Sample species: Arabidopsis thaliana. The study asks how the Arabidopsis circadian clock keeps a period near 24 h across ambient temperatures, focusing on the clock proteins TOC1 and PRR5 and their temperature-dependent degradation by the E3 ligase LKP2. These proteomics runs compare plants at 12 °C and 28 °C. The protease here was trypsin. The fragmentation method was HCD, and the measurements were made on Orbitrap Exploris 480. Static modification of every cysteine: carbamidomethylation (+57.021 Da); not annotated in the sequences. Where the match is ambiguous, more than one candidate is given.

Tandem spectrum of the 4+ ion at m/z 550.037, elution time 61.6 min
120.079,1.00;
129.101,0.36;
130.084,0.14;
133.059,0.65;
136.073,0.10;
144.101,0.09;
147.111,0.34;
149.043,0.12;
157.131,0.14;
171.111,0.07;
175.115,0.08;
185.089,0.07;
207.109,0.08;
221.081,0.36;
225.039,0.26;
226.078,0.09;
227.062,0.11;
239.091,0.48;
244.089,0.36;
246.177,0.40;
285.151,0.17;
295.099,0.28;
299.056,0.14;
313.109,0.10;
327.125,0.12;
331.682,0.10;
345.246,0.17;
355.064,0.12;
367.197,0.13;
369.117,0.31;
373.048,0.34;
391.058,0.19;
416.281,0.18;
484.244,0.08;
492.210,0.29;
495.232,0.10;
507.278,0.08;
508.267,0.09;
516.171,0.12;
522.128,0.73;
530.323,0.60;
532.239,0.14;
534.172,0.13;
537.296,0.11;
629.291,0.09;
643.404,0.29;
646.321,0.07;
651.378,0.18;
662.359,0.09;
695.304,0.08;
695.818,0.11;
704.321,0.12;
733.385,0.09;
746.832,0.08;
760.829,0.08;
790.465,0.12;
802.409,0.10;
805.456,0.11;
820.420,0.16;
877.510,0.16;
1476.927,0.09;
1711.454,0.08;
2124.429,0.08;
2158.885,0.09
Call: DQQTDPAKIHDASFLNAVVK
Est. probability: 99%
PTMs: none
Matched intensity: 40%
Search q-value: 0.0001
Measured neutral mass: 2196.119 Da
Residues the ladder does not order: D1-Q2, Q3-D5, P6-A12
Peak annotations:
120.079: immonium F
530.323: y5
246.177: y2
129.101: y1-18
244.089: b2
147.111: y1
643.404: y6
416.281: y4
285.151: internal-NAV
345.246: y3
877.510: y8
130.084: y1-17
704.321: b13(2+)
790.465: y7
227.062: b2-17
695.818: b13-17(2+)
805.456: y15(2+)
537.296: y15(3+)
226.078: b2-18
695.304: b13-18(2+)